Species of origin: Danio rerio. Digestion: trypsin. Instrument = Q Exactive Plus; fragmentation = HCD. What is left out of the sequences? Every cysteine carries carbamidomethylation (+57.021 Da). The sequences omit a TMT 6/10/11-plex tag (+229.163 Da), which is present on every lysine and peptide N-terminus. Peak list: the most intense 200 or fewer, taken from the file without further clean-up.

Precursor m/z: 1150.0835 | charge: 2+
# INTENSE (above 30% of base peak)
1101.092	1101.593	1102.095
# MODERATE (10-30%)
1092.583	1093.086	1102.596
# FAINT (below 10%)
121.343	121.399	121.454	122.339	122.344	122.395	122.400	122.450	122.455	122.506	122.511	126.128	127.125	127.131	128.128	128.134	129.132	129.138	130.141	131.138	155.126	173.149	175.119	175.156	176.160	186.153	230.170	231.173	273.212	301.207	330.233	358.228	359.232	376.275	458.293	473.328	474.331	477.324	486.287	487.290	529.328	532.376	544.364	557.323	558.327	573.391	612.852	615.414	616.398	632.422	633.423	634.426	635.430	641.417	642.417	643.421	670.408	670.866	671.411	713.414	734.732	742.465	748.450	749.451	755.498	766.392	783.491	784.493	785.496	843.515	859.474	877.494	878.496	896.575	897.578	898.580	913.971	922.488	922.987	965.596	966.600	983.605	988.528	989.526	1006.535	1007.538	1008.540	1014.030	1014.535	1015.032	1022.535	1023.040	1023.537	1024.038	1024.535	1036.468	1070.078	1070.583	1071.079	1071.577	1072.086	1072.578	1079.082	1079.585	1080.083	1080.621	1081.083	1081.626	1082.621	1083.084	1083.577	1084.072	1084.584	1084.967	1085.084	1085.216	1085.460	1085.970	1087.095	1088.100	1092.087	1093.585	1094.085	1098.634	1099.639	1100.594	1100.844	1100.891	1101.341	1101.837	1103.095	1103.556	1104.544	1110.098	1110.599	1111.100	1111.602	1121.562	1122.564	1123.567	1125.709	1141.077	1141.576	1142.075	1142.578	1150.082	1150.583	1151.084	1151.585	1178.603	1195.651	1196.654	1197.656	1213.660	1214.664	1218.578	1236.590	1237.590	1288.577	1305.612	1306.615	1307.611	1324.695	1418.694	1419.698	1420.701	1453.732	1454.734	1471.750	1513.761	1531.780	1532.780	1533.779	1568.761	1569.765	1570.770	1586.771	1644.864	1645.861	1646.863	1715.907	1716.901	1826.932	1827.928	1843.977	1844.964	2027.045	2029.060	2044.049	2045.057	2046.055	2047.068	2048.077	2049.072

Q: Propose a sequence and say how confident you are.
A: QQALLLS(ph)DDEEDTKR [almost certain]

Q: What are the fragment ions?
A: 175.119 = y1 | 532.376 = y2 | 633.423 = y3 | 748.450 = y4 | 877.494 = y5 | 1006.535 = y6 | 1121.562 = y7 | 1236.590 = y8 | 358.228 = b1 | 486.287 = b2 | 557.323 = b3 | 670.408 = b4 | 783.491 = b5 | 896.575 = b6 | 1178.603 = b8 | 615.414 = y3-H2O | 616.398 = y3-NH3 | 988.528 = y6-H2O | 1103.556 = y7-H2O | 1104.544 = y7-NH3 | 1218.578 = y8-H2O | 1305.612 = y9-H3PO4 | 1418.694 = y10-H3PO4 | 1531.780 = y11-H3PO4 | 766.392 = y11-H3PO4(2+) | 1644.864 = y12-H3PO4 | 1715.907 = y13-H3PO4 | 922.488 = y14-H3PO4(2+) | 965.596 = b7-H3PO4 | 1080.621 = b8-H3PO4 | 1195.651 = b9-H3PO4 | 1324.695 = b10-H3PO4 | 1453.732 = b11-H3PO4 | 1568.761 = b12-H3PO4 | 1014.030 = b14-H3PO4(2+) | 330.233 = a1 | 458.293 = a2 | 529.328 = a3 | 642.417 = a4 | 755.498 = a5 | 1101.092 = p-H3PO4(2+) | 1141.077 = p-H2O(2+) | 1150.082 = p(2+) | 230.170 = intact tag | 126.128 = tag reporter | 127.125 = tag reporter | 127.131 = tag reporter | 128.128 = tag reporter | 128.134 = tag reporter | 129.132 = tag reporter | 129.138 = tag reporter | 130.141 = tag reporter | 131.138 = tag reporter | 231.173 = intact tag 13C | 359.232 = b1 13C | 487.290 = b2 13C | 558.327 = b3 13C | 634.426 = y3 13C | 635.430 = y3 13C2 | 643.421 = a4 13C | 671.411 = b4 13C | 749.451 = y4 13C | 784.493 = b5 13C | 785.496 = b5 13C2 | 878.496 = y5 13C | 897.578 = b6 13C | 898.580 = b6 13C2 | 922.987 = y14-H3PO4(2+) 13C | 966.600 = b7-H3PO4 13C | 989.526 = y6-H2O 13C | 1007.538 = y6 13C | 1008.540 = y6 13C2 | 1014.535 = b14-H3PO4(2+) 13C | 1015.032 = b14-H3PO4(2+) 13C2 | 1081.626 = b8-H3PO4 13C | 1082.621 = b8-H3PO4 13C2 | 1101.593 = p-H3PO4(2+) 13C | 1102.095 = p-H3PO4(2+) 13C2 | 1102.596 = p-H3PO4(2+) 13C3 | 1122.564 = y7 13C | 1123.567 = y7 13C2 | 1141.576 = p-H2O(2+) 13C | 1142.075 = p-H2O(2+) 13C2 | 1142.578 = p-H2O(2+) 13C3 | 1150.583 = p(2+) 13C | 1151.084 = p(2+) 13C2 | 1151.585 = p(2+) 13C3 | 1196.654 = b9-H3PO4 13C | 1197.656 = b9-H3PO4 13C2 | 1237.590 = y8 13C | 1306.615 = y9-H3PO4 13C | 1307.611 = y9-H3PO4 13C2 | 1419.698 = y10-H3PO4 13C | 1420.701 = y10-H3PO4 13C2 | 1454.734 = b11-H3PO4 13C | 1532.780 = y11-H3PO4 13C | 1533.779 = y11-H3PO4 13C2 | 1569.765 = b12-H3PO4 13C | 1570.770 = b12-H3PO4 13C2 | 1645.861 = y12-H3PO4 13C | 1646.863 = y12-H3PO4 13C2 | 1716.901 = y13-H3PO4 13C

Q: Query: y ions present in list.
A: y1, y2, y3, y4, y5, y6, y7 and y8.

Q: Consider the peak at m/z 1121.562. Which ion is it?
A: mz=1121.562; ion=y7; description=the last 7 residues (DEEDTKR), charge 1+

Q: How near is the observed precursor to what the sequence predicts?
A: m/z calculated: 1150.0828. Resulting error: +0.6 ppm.

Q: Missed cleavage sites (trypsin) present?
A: 1 (after K14).